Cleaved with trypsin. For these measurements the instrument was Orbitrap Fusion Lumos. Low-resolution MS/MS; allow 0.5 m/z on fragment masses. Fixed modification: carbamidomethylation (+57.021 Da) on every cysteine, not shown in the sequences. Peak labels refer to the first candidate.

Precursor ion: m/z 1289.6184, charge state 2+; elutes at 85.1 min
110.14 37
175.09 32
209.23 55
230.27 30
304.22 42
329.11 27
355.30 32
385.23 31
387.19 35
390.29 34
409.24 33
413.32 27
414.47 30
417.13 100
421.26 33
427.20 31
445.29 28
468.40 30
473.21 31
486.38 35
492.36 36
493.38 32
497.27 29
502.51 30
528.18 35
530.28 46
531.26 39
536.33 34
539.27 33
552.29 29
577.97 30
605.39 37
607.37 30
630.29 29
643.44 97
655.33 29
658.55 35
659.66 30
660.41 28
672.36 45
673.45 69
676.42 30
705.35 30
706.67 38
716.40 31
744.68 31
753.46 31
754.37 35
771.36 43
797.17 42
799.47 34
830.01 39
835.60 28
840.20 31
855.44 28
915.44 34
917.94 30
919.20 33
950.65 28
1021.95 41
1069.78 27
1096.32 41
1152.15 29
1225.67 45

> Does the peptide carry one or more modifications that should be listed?
No, none.

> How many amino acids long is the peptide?
It contains 22 residues.

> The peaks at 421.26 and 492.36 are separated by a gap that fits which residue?
It works out to 71.10, which fits alanine (A) (residue mass 71.04).

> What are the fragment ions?
mz,ion
209.23,b2
304.22,b3-H2O
421.26,b4
492.36,b5
536.33,y4
605.39,b6
655.33,y5-H2O
658.55,y11++
673.45,y5
835.60,b8
917.94,b16++
1152.15,b20++

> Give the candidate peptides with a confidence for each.
HAIVAITEHMCDVDELAHFIEK [confident, 99%]